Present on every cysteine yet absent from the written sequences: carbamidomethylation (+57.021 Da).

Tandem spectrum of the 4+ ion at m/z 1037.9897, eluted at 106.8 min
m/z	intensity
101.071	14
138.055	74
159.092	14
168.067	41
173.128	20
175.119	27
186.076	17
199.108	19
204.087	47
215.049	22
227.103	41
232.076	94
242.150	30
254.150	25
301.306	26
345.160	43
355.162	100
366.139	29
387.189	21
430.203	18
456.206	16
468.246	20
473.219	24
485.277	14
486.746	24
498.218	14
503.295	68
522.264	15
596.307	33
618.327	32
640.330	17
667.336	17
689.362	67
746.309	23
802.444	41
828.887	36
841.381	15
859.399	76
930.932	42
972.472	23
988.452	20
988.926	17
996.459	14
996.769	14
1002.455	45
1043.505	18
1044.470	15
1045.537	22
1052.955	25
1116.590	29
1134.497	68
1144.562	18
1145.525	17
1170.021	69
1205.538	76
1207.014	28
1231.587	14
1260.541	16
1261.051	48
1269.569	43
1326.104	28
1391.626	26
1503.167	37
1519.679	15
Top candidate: ACLQN(deam)SAIIATPEQLQAAYEDGFHQCDAGWLADQTVR - fairly high, 90% / ACLQ(deam)NSAIIATPEQLQAAYEDGFHQCDAGWLADQTVR - very low, 5%
Chemical formula: C178H270N50O61S2
Calculated monoisotopic mass: 4147.9004 Da
Order not fixed by the main ion series: A1-C2, N5-A7, P12-Q14, G22-F23, G29-W30, Q34-V36
Peaks accounted for (best match):
175.119: y1
503.295: y4
618.327: y5
689.362: y6
802.444: y7
1045.537: y9
1116.590: y10
1231.587: y11
1391.626: y12
1519.679: y13
828.887: y14^2
930.932: y16^2
988.452: y17^2
1052.955: y18^2
1134.497: y19^2
1170.021: y20^2
1205.538: y21^2
1269.569: y22^2
1326.104: y23^2
1503.167: y26^2
1002.455: y26^3
232.076: b2
345.160: b3
473.219: b4
746.309: b7
859.399: b8
972.472: b9
1043.505: b10
1144.562: b11
485.277: y4-H2O
1260.541: y22-H2O^2
1261.051: y22-NH3^2
841.381: b8-H2O
199.108: int. TP
227.103: int. PE
242.150: int. LQ
355.162: int. PEQ
387.189: int. N(deam)SAI
456.206: int. TPEQ
468.246: int. PEQL
596.307: int. PEQLQ
101.071: immonium Q
159.092: immonium W

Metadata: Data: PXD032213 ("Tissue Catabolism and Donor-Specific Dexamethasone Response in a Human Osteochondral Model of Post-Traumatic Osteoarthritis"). organism=Homo sapiens. Recorded for this sample: material: articular cartilage; clinical group: normal (Collins grade 0-1); treatment: no treatment; time: 21 days culture; medium: low-glucose phenol red-free DMEM. The digest was prepared with trypsin. The fragmentation method was HCD, and the measurements were made on Q Exactive HF-X.